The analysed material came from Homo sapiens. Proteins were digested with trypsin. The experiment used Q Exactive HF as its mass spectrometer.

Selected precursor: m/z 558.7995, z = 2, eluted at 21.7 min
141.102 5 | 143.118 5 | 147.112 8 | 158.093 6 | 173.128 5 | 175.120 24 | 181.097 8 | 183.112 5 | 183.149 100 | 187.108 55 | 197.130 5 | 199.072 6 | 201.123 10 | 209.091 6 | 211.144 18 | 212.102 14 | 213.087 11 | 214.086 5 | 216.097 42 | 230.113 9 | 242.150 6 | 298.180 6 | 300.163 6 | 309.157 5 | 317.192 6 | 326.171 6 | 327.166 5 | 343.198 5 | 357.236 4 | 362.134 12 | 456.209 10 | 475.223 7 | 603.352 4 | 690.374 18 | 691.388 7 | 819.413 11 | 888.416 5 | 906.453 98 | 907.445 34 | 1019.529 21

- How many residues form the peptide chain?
  The peptide has 10 residues.

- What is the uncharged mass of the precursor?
  Multiplying (m/z − 1.00728) by 2 gives a neutral mass of 1115.584 Da.

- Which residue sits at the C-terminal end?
  The residue is arginine (R).

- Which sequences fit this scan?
  PISESLESVR
Est. probability: 0.99

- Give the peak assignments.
  175.120 is y1+; 603.352 is y5+; 690.374 is y6+; 819.413 is y7+; 906.453 is y8+; 1019.529 is y9+; 211.144 is b2+; 298.180 is b3+; 158.093 is y1-NH3+; 183.149 is a2+; 173.128 is internal IS-CO; 183.112 is internal IS-H2O; 187.108 is internal SV; 201.123 is internal IS